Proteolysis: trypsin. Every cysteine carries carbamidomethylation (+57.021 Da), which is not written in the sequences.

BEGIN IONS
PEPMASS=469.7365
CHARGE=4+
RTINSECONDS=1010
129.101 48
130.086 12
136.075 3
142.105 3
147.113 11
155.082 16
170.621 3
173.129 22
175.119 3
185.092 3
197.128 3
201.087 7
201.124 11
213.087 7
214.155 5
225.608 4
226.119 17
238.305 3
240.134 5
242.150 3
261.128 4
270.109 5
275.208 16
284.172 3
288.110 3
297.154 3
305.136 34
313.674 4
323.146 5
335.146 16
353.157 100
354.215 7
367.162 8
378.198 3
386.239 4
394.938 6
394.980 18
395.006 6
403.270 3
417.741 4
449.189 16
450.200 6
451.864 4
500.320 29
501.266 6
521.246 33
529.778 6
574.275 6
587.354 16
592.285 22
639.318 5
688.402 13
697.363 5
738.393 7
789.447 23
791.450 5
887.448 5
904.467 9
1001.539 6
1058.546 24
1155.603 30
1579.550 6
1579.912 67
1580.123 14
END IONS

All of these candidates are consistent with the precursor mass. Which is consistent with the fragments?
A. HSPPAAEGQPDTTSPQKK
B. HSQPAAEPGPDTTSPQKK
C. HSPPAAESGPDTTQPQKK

Option B, HSQPAAEPGPDTTSPQKK.

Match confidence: very high
Fragment assignments: 147.113 [y1] | 275.208 [y2] | 403.270 [y3] | 500.320 [y4] | 587.354 [y5] | 688.402 [y6] | 789.447 [y7] | 904.467 [y8] | 1001.539 [y9] | 501.266 [y9++] | 1058.546 [y10] | 529.778 [y10++] | 1155.603 [y11] | 353.157 [b3] | 225.608 [b4++] | 521.246 [b5] | 261.128 [b5++] | 592.285 [b6] | 129.101 [y1-H2O] | 130.086 [y1-NH3] | 386.239 [y3-NH3] | 242.150 [y4-NH3++] | 887.448 [y8-NH3] | 335.146 [b3-H2O] | 574.275 [b6-H2O] | 155.082 [internal PG] | 185.092 [internal SP] | 201.087 [internal AE] | 213.087 [internal PD] | 226.119 [internal QP] | 240.134 [internal PAA] | 270.109 [internal GPD] | 297.154 [internal QPA] | 354.215 [internal PQK] | 367.162 [internal PGPD]